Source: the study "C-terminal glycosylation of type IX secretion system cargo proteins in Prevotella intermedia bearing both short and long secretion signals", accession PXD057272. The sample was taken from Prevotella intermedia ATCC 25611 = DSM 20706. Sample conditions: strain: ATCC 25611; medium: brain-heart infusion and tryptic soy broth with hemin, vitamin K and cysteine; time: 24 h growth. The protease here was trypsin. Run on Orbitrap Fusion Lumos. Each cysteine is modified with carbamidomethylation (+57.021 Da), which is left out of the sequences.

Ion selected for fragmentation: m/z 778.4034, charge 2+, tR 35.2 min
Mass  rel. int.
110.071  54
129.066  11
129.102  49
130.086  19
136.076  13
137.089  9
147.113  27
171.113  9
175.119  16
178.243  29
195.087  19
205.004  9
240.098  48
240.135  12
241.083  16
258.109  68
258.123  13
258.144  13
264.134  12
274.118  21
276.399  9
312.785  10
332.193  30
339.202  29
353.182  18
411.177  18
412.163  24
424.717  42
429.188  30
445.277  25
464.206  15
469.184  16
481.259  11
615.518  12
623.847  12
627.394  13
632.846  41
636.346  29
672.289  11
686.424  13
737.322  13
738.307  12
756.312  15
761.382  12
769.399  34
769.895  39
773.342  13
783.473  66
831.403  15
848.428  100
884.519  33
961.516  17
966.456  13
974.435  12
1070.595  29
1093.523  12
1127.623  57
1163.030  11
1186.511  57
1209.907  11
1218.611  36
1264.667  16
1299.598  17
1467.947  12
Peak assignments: y1 = 147.11, y3 = 332.19, y4 = 445.28, y6 = 686.42, y7 = 783.47, y8 = 884.52, y9 = 1070.60, y10 = 1127.62, y11 = 1264.67, y11²⁺ = 632.85, b3 = 429.19, b5 = 672.29, b6 = 773.34, y1-H2O = 129.10, y1-NH3 = 130.09, y2-NH3 = 258.14, y11-H2O²⁺ = 623.85, b2-H2O = 274.12, b3-H2O = 411.18, b3-NH3 = 412.16, b4-NH3 = 469.18, b6-NH3 = 756.31, b8-NH3 = 966.46, b9-H2O = 1093.52, a2 = 264.13, parent-H2O²⁺ = 769.40, parent-NH3²⁺ = 769.90, int. LG = 171.11, int. HG = 195.09, int. PLQ = 339.20, immonium H = 110.07, immonium Y = 136.08
Candidates:
1. QYHGWTPLQLGQK (near certain, 99%)
Mods: none
Molecular formula: C72H106N20O19
Precursor mass error: -1.3 ppm
Bond coverage: 9 of 12
Measured neutral mass: 1554.792 Da
Residues whose order the peaks leave open: Q1-Y2, L8-Q9, G11-Q12